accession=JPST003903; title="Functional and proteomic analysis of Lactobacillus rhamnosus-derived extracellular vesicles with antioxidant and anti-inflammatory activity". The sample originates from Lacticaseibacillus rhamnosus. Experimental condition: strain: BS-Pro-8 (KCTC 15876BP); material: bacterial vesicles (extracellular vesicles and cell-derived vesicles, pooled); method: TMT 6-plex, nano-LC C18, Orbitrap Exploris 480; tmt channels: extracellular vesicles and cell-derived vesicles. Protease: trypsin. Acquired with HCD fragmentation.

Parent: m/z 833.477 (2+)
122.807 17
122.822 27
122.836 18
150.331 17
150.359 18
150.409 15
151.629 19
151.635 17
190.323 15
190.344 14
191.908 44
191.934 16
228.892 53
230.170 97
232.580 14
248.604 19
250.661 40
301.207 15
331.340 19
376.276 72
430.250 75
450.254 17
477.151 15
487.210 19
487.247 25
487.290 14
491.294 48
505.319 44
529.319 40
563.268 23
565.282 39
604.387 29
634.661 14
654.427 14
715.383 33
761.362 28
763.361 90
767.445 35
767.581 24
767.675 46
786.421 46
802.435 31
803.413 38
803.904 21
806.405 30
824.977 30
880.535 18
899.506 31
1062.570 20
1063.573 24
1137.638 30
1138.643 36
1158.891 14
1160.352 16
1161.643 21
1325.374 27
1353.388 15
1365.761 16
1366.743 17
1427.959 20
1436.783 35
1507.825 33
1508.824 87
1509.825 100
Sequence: (tmt)-AEVGEAIYVEK(tmt)
Confidence: 0.99
Formula: C70[13C]8H126N14[15N]2O23; Monoisotopic mass: 1664.9391 Da; Backbone bonds with an ion: 9 of 10; Protein: Large ribosomal subunit protein bL21 (rplU, A0A0D6UE79); Organism: Lacticaseibacillus rhamnosus
Fragment annotation: [(230.170, "cleaved tag"), (301.207, "b1"), (376.276, "y1"), (430.250, "b2"), (505.319, "y2"), (529.319, "b3"), (604.387, "y3"), (715.383, "b5"), (767.445, "y4"), (786.421, "b6"), (880.535, "y5"), (899.506, "b7"), (1062.570, "b8"), (1063.573, "b8 13C"), (1137.638, "y8"), (1138.643, "y8 13C"), (1161.643, "b9")]